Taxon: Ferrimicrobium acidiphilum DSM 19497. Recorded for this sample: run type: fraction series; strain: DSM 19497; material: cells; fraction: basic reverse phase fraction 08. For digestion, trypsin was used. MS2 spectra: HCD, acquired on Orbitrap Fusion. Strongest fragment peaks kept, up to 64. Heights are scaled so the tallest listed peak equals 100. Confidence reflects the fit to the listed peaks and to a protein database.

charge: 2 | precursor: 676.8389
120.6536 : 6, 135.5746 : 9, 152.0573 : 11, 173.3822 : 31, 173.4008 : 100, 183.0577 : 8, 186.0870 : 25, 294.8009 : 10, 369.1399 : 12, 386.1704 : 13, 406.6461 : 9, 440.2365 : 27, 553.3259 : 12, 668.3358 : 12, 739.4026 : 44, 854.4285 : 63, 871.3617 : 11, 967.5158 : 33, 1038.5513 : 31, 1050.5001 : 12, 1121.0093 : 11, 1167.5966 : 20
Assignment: GQEAIDWIHQR
Estimated probability: 99%
Close rivals: none
Modified residues: none | Monoisotopic mass: 1351.6633 Da | Precursor error: -0.0 ppm | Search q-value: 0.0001 | Protein: 3-oxoacyl-[acyl-carrier-protein] reductase FabG (fabG5, A0A0D8FTR4) | Location: 45-55 | Species: Ferrimicrobium acidiphilum | Residues whose order the peaks leave open: G1-Q2, Q10-R11
Fragment assignments:
b2: 186.0870
b4-NH3: 369.1399
b4: 386.1704
y3: 440.2365
y4: 553.3259
precursor-NH3++: 668.3358
y5: 739.4026
y6: 854.4285
y7: 967.5158
y8: 1038.5513
b9: 1050.5001
y9: 1167.5966